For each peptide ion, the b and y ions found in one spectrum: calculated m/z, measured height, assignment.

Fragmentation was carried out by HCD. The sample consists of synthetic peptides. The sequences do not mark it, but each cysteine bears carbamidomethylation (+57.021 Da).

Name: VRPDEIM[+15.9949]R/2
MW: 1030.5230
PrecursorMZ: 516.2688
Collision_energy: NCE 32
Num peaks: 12
175.119 62 y1
256.177 88 b2
388.684 43 y6(2+)
429.213 4 b7(2+)
435.238 21 y3
466.735 7 y7(2+)
468.257 100 b4
564.281 39 y4
597.299 52 b5
710.383 41 b6
776.361 98 y6
857.419 21 b7

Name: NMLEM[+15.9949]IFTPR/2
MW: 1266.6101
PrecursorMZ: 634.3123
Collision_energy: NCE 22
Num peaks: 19
175.119 3 y1
246.091 70 b2
272.172 71 y2
359.175 51 b3
373.219 88 y3
390.707 2 y6(2+)
455.229 4 y7(2+)
488.217 17 b4
511.771 35 y8(2+)
520.288 43 y4
577.291 16 y9(2+)
633.372 22 y5
635.253 11 b5
748.337 18 b6
780.407 35 y6
895.405 28 b7
909.450 93 y7
996.453 17 b8
1022.534 100 y8

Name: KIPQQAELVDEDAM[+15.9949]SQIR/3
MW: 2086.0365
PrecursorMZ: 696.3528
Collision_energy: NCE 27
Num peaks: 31
175.119 52 y1
242.186 36 b2
288.203 31 y2
325.668 5 y5(2+)
361.187 9 y6(2+)
398.222 32 b7(2+)
416.262 19 y3
418.700 5 y7(2+)
454.764 41 b8(2+)
467.298 8 b4
483.221 7 y8(2+)
503.294 86 y4
504.298 29 b9(2+)
540.735 11 y9(2+)
561.811 6 b10(2+)
595.356 8 b5
626.333 7 b11(2+)
650.329 69 y5
666.393 14 b6
721.366 68 y6
792.882 6 b14(2+)
795.436 93 b7
836.393 79 y7
908.520 100 b8
923.436 24 y16(2+)
965.436 42 y8
979.978 7 y17(2+)
1007.588 37 b9
1080.463 95 y9
1122.615 18 b10
1179.531 13 y10

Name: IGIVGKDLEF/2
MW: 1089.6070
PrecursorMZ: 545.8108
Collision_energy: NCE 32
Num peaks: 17
166.086 75 y1
171.113 39 b2
284.197 49 b3
295.129 5 y2
383.265 6 b4
404.216 2 y7(2+)
440.287 3 b5
460.758 2 y8(2+)
568.382 3 b6
651.335 16 y5
683.409 30 b7
708.356 100 y6
796.493 12 b8
807.425 92 y7
920.509 9 y8
925.535 15 b9
977.530 47 y9

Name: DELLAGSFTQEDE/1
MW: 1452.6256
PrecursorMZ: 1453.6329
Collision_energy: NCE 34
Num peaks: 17
148.060 4 y1
245.077 57 b2
263.087 10 y2
358.161 100 b3
392.130 7 y3
471.245 38 b4
520.189 15 y4
542.282 23 b5
599.304 12 b6
621.236 19 y5
686.336 12 b7
768.305 5 y6
833.404 3 b8
912.358 3 y8
934.452 4 b9
983.395 4 y9
1096.479 1 y10

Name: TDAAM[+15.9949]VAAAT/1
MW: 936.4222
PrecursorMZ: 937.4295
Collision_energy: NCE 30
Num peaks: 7
217.082 10 b2
288.119 41 b3
359.156 66 b4
506.192 100 b5
605.260 72 b6
676.297 46 b7
747.334 37 b8

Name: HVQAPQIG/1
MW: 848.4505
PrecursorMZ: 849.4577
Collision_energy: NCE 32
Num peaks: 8
237.135 36 b2
365.193 40 b3
414.235 54 y4
436.230 100 b4
485.272 13 y5
613.330 7 y6
661.342 14 b6
774.426 15 b7